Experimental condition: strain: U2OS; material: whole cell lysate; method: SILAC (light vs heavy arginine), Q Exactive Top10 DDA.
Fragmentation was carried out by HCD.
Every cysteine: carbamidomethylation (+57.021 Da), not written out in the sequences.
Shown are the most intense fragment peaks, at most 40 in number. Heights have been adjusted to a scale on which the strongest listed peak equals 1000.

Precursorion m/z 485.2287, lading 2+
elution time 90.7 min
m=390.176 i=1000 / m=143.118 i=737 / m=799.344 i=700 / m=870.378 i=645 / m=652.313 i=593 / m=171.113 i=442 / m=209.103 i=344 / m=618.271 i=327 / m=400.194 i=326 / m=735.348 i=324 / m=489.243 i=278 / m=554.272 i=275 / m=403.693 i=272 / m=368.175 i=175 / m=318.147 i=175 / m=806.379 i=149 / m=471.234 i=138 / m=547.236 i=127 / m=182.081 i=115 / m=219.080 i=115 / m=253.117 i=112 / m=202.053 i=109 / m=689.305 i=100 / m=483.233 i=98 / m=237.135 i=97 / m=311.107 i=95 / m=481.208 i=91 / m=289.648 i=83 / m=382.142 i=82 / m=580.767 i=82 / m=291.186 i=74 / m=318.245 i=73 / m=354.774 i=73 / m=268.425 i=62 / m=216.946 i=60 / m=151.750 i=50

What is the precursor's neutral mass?
968.443 Da, i.e. (m/z − 1.00728) × 2.

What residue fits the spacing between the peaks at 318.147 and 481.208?
Taking the difference yields 163.061, in agreement with tyrosine (Y), residue mass 163.063.

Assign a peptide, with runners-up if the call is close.
VAM(ox)YVHAY
Estimated probability: 0.99

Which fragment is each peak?
182.081 → y1
253.117 → y2
390.176 → y3
489.243 → y4
652.313 → y5
799.344 → y6
870.378 → y7
171.113 → b2
318.147 → b3
481.208 → b4
471.234 → y4-H2O
735.348 → y6-CH4SO
806.379 → y7-CH4SO
143.118 → a2
209.103 → int(HA)
219.080 → int(AM(ox))
237.135 → int(VH)
311.107 → int(M(ox)Y)
382.142 → int(AM(ox)Y)
400.194 → int(YVH)

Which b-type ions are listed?
b2, b3 and b4.